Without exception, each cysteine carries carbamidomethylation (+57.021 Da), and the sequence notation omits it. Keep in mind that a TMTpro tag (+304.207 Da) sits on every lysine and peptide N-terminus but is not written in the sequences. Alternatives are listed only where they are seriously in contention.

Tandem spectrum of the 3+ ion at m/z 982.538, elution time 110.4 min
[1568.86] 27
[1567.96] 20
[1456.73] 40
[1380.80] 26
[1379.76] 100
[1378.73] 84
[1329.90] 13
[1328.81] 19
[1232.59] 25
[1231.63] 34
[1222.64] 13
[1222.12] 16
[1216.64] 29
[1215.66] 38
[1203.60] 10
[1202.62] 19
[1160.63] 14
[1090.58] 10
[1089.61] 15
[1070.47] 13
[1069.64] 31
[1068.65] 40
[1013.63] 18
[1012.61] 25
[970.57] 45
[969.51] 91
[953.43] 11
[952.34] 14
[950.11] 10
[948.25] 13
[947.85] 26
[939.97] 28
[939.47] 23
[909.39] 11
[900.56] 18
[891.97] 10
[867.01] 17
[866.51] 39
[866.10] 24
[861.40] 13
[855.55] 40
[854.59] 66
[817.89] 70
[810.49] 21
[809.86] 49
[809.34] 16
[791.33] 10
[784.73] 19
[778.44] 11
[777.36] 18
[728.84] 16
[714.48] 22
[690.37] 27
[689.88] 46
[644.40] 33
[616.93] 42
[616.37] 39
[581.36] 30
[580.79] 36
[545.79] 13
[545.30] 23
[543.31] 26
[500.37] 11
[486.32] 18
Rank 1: EEVDAQIAAFPAALFVDPLTGPITR
Match probability: 99%
Other candidates: none
Molecular formula: C129[13C]7H214N30[15N]2O40; Cleavages seen: 13 of 24; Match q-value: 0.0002; Neutral mass: 2944.592 Da; Order taken from the database: E1-D4, A5-I7, P11-A13, P18-L19, P22-R25
Identified fragments: 486.32: y4, 543.31: y5, 644.40: y6, 854.59: y8, 969.51: y9, 1068.65: y10, 1215.66: y11, 1328.81: y12, 1567.96: y15, 784.73: y15++, 777.36: b4, 1089.61: b7, 1160.63: b8, 1231.63: b9, 1378.73: b10, 809.86: b13++, 866.10: b14++, 939.97: b15++, 1202.62: b20++, 545.30: b2-H2O or b7++, 778.44: b4 13C, 855.55: y8 13C, 970.57: y9 13C, 1069.64: y10 13C, 1090.58: b7 13C, 1216.64: y11 13C, 1232.59: b9 13C, 1329.90: y12 13C

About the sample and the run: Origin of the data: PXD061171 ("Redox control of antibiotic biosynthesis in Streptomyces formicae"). The sample was sourced from Streptomyces formicae. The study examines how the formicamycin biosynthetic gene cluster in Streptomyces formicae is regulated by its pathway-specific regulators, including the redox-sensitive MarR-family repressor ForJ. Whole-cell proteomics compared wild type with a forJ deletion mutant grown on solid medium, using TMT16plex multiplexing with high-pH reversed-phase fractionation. Conditions of this sample: material: whole-cell biomass; medium: SFM agar; time: 5 days growth. The sample was digested using trypsin. Fragmentation by CID; spectra measured on Orbitrap Eclipse. Fragment masses are of low resolution, good to about 0.5 m/z.